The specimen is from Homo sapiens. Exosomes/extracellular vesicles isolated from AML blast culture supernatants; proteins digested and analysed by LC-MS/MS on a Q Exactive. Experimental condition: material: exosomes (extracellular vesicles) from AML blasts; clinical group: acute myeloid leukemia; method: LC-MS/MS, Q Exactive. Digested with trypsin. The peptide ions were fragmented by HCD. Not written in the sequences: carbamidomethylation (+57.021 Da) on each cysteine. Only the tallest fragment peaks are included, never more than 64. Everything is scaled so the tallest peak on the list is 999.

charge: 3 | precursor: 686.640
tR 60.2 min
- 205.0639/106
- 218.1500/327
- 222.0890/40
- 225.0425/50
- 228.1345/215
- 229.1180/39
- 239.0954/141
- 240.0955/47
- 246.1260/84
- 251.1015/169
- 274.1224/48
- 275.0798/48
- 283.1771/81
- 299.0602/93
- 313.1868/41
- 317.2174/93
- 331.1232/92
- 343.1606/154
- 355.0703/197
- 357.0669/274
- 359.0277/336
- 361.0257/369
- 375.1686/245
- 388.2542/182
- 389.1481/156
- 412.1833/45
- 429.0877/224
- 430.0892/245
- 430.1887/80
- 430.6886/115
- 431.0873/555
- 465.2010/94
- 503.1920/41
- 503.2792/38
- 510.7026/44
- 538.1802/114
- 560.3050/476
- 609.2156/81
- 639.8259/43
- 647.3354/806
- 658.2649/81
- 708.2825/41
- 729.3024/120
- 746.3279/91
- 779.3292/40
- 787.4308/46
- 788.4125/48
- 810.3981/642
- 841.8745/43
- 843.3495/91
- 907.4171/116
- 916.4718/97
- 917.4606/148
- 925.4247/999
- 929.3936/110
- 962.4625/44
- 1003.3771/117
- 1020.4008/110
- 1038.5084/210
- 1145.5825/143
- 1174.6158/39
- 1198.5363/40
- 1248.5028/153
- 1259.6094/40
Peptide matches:
1) GIGM[Oxidation]WNANCLDYSGDAVAK: secure
Calculated mass: 2056.8983 Da
Intensity explained: 59%
Backbone bonds with an ion: 13 of 18
From protein: Di-N-acetylchitobiase (CTBS, Q01459)
Position in protein: 350-368
Measured neutral mass: 2056.898 Da
Peak annotations: y9 925.4247 | y7 647.3354 | y8 810.3981 | y6 560.3050 | y2 218.1500 | b4 375.1686 | b3 228.1345 | y10 1038.5084 | y4 388.2542 | int YS 251.1015 | int CLD 389.1481 | int GDAV 343.1606 | b11 1248.5028 | b7-NH3 729.3024 | b9-NH3 1003.3771 | y9-H2O 907.4171 | b9 1020.4008 | int GM[Oxidation] 205.0639 | y3 317.2174 | int SGDA 331.1232 | b7 746.3279 | b8-NH3 843.3495 | int CL-CO 246.1260 | b6-NH3 658.2649 | int NC 275.0798 | int CL 274.1224 | int NCLD 503.1920 | y11 1198.5363 | int LD 229.1180 | y5 503.2792